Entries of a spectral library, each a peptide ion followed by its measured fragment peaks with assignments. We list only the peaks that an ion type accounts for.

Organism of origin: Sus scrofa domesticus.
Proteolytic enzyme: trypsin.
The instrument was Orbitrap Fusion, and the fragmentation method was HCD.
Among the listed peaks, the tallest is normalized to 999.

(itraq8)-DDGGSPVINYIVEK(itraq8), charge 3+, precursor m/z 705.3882
136.076 : 555 [Y immonium]
169.134 : 151 [internal PV-CO]
197.129 : 107 [internal PV]
228.135 : 190 [internal IN]
278.114 : 94 [internal NY]
391.198 : 122 [internal INY]
420.235 : 199 [b1]
451.314 : 556 [y1]
535.261 : 296 [b2]
562.346 : 143 [y2-H2O]
580.358 : 430 [y2]
592.281 : 52 [b3]
649.312 : 121 [b4]
679.425 : 674 [y3]
718.327 : 616 [b5-H2O]
736.337 : 779 [b5]
792.509 : 214 [y4]
815.383 : 77 [b6-H2O]
833.391 : 87 [b6]
904.464 : 227 [a7]
932.459 : 999 [b7]
955.570 : 59 [y5]
1045.541 : 197 [b8]
1159.585 : 272 [b9]
Assignment confidence: high, 99%